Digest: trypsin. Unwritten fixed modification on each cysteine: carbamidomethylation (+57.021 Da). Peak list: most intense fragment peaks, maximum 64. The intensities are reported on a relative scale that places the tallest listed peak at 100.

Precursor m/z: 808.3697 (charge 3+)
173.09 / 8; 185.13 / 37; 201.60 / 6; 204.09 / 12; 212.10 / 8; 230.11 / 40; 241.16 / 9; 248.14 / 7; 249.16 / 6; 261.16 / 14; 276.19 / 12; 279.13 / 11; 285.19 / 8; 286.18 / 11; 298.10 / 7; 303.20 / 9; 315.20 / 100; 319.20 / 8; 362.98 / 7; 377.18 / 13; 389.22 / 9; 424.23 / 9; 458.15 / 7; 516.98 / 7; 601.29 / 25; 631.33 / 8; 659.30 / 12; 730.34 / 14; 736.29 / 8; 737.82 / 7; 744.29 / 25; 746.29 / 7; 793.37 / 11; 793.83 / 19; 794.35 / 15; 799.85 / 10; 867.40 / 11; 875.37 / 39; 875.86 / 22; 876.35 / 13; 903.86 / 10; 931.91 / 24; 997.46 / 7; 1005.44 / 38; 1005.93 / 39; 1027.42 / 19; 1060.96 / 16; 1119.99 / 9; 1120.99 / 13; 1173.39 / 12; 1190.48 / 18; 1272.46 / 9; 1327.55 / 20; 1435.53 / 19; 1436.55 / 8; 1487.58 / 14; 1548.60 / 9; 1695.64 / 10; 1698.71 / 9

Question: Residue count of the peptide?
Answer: 20 residues in total.

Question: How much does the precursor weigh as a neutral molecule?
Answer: It comes to 2422.087 Da, via (m/z − 1.00728) × 3.

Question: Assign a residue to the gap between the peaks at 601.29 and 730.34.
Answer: With a residue mass of 129.04, glutamate (E) matches the gap of 129.05.

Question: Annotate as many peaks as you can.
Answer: 315.20 y3 +PAK | 601.29 y6 +GND | 730.34 y7 +E | 867.40 y8 +H | 1027.42 y9 +C | 1190.48 y10 +Y | 1327.55 y11 +H | 1487.58 y12 +C | 744.29 y12++ | 793.83 y13++ +V | 875.37 y14++ +Y | 931.91 y15++ +L | 1005.44 y16++ +F | 1119.99 y18++ +TQ | 185.13 b2 +LA | 286.18 b3 +T | 1060.96 y17-NH3++ | 173.09 AT internal | 212.10 TQ-H2O internal | 230.11 TQ internal | 261.16 FL internal | 298.10 CH internal | 377.18 TQF internal | 389.22 QFL internal | 424.23 FLY internal

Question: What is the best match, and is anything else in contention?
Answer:
#1 LATQFLYVCHYCHEGNDPAK, 99%

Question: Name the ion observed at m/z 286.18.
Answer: The ion observed at m/z 286.18 is b3. It represents the first 3 residues (LAT), charge 1+.

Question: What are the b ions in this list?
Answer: b2 and b3.